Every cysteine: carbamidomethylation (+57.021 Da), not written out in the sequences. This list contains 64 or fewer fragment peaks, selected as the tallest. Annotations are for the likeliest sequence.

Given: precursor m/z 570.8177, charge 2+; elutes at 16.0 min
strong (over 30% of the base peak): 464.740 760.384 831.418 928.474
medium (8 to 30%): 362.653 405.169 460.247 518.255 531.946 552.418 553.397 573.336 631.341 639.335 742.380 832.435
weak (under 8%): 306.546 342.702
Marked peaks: [(405.17, "y_3"), (464.74, "y_8++"), (518.26, "y_4"), (631.34, "y_5"), (639.34, "int PAELLD"), (742.38, "y_6-H2O"), (760.38, "y_6"), (831.42, "y_7"), (928.47, "y_8")]
Candidate: VIPAELLDDR - 99%
Calculated monoisotopic mass: 1139.6186 Da; Bond coverage: 6 of 9; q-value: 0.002; Measured neutral mass: 1139.621 Da; Stretches of unproven order: V1-I2, D8-R10

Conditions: Sample conditions: organism: Aspergillus nidulans. Digestion of the proteins employed trypsin. MS instrument: Q Exactive | fragmentation: HCD.